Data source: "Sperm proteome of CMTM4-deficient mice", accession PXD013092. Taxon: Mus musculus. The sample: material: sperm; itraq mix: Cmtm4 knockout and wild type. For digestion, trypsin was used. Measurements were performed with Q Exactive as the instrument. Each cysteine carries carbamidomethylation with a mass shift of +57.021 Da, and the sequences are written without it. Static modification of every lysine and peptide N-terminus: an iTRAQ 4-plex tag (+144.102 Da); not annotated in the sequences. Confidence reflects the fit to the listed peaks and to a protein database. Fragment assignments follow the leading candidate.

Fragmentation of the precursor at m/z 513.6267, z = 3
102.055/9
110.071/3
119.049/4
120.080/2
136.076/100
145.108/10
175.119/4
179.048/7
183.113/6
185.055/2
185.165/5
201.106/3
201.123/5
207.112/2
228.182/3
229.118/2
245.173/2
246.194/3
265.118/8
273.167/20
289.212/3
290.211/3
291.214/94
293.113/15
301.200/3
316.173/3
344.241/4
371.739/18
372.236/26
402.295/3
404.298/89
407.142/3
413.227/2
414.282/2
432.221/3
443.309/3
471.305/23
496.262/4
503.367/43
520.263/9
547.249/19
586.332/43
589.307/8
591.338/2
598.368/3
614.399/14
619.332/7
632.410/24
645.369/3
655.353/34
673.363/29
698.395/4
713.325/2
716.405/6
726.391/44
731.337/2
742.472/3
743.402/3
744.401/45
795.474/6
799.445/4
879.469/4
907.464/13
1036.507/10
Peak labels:
291.21  y1 +K
404.30  y2 +I
503.37  y3 +V
632.41  y4 +E
795.47  y5 +Y
273.17  b1 +Q
372.24  b2 +V
471.31  b3 +V
586.33  b4 +D
673.36  b5 +S
744.40  b6 +A
907.46  b7 +Y
1036.51  b8 +E
614.40  y4-H2O
655.35  b5-H2O
726.39  b6-H2O
245.17  a1
344.24  a2
443.31  a3
645.37  a5
716.41  a6
879.47  a7
201.12  int(EV-CO)
229.12  int(EV)
265.12  int(YE-CO)
293.11  int(YE)
102.06  immonium E
136.08  immonium Y
145.11  tag ion
ID: QVVDSAYEVIK
Match confidence: confident
Other contenders: none
Modified residues: only the fixed ones
Molecular formula: C64[13C]6H115N15[15N]2O21
Calculated monoisotopic mass: 1537.8595 Da
Mass error: -0.8 ppm
Bond coverage: 10 of 10
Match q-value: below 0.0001
Species: Mus musculus
Neutral mass: 1537.858 Da
Order not fixed by the main ion series: none